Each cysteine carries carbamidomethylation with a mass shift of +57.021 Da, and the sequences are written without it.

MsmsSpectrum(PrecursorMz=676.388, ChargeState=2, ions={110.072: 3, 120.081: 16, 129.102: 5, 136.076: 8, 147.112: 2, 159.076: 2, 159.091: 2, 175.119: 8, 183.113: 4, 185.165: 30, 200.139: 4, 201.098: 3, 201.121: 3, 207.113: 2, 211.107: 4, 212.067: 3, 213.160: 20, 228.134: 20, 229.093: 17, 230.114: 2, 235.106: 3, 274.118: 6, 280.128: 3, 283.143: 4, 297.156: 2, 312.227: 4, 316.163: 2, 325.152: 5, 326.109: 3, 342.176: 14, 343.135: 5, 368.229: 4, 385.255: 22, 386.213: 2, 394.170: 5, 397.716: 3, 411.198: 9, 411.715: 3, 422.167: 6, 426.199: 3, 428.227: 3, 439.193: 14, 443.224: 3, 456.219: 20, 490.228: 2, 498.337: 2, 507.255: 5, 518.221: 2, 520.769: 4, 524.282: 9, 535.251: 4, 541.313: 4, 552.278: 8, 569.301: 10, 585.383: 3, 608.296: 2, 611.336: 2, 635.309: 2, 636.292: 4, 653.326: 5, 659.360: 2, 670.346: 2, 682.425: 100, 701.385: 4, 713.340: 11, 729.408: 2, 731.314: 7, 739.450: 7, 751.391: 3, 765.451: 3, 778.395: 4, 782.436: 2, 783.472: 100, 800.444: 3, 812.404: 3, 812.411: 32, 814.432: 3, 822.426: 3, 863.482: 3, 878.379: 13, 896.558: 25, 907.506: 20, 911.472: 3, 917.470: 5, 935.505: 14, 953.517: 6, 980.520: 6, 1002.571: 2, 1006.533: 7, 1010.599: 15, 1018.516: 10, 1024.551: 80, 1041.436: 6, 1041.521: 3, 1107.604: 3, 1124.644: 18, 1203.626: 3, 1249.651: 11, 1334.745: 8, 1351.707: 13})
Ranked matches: {"LNNNITPSLPLR": 0.99}
PTMs: none
Calculated monoisotopic mass: 1350.7619 Da
Share of listed intensity explained: 47%
Cleavages seen: 8 of 11
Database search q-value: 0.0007
Protein: Phenylalanine ammonia-lyase 1 (PAL1, P35510)
Residues: 195-206
Cleavage: one end was not made by the enzyme
Labelled peaks:
  175.119 y1
  200.139 a2
  201.098 int NN-28
  211.107 b2-17
  228.134 b2
  229.093 int NN
  325.152 b3-17
  342.176 b3
  343.135 int NNN
  368.229 y3-17
  385.255 y3
  428.227 a4
  439.193 b4-17
  443.224 int NNIT
  456.219 b4
  498.337 y4
  541.313 a5
  552.278 b5-17
  569.301 b5
  611.336 y11-17^2
  653.326 b6-17
  670.346 b6
  682.425 y6
  783.472 y7
  896.558 y8
  1010.599 y9
  1107.604 y10-17
  1124.644 y10

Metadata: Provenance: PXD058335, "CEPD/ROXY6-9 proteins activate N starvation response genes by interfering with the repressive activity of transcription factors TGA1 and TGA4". Sample source (organism): Arabidopsis thaliana. Conditions of this sample: strain: Col-0; material: root; treatment: biotin 150 µM, 1 h; extract: streptavidin pull-down of biotinylated proteins. The protein sample was treated with trypsin for digestion. Measured on Q Exactive HF. The software merged each recognised isotope cluster into one peak at charge 1.